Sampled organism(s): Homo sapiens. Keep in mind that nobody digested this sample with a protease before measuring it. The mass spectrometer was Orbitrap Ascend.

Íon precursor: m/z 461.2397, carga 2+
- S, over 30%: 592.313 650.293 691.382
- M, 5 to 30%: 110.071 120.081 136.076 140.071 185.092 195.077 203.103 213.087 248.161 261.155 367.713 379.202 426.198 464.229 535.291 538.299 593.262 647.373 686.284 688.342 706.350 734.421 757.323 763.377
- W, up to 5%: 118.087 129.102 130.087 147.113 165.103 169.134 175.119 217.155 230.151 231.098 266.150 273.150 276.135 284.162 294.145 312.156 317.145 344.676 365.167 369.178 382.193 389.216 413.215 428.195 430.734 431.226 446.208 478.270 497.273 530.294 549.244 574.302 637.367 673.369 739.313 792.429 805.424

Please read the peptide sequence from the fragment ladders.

For precursor m/z 461.2397 and charge 2+: neutral mass 920.465 Da.

y ions: C-terminus first, starting mass water plus a proton (19.018):
y1 147.113: +128.095 = K
y2 248.161: +101.048 = T
y3 379.202: +131.041 = M
y4 478.270: +99.068 = V
y5 535.291: +57.021 = G
y6 592.313: +57.022 = G
y7 691.382: +99.069 = V
y8 792.429: +101.047 = T
Last y ion to whole peptide (MH+): 129.04 = E

The matching peptide is ETVGGVMTK; 920.464 Da is its calculated mass.

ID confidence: 99%
Identified fragments: y1-18 129.102, y1-17 130.087, y1 147.113, a2 203.103, b2-18 213.087, y2-18 230.151, b2 231.098, y2 248.161, b3-18 312.156, b4-18 369.178, y3 379.202, b5-18 426.198, y4 478.270, y5 535.291, y6-18 574.302, y6 592.313, y7-18 673.369, y7 691.382, y8 792.429